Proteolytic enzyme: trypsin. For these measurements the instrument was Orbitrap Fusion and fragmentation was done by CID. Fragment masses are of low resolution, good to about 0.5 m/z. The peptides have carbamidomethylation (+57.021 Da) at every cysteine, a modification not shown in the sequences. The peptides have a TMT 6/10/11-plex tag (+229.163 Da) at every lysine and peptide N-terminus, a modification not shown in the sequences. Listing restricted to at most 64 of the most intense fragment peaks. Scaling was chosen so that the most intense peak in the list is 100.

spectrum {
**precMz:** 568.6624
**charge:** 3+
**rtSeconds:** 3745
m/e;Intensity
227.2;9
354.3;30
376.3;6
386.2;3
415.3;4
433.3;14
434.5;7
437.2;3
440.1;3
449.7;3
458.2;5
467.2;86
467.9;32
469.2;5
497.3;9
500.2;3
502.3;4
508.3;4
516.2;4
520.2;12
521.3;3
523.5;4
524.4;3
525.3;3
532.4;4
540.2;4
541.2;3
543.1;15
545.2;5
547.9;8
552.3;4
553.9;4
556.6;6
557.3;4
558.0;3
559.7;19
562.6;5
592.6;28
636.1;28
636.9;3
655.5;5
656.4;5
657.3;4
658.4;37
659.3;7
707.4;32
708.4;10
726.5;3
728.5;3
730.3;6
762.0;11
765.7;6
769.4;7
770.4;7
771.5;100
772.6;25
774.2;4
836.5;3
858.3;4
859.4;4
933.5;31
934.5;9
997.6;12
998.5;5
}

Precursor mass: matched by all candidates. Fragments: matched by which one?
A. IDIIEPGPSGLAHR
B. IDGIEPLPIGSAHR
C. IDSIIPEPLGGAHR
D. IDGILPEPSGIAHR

Candidate C.

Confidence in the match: 99%
Fragment ions: y7^2 = 354.3, b2 = 458.2, y9^2 = 467.2, y5 = 497.3, b8^2 = 547.9, b4 = 658.4, b4 M+1 = 659.3, y7 = 707.4, y7 M+1 = 708.4, b5 = 771.5, b5 M+1 = 772.6, y8 = 836.5, y9 = 933.5, y9 M+1 = 934.5, b7 = 997.6, b7 M+1 = 998.5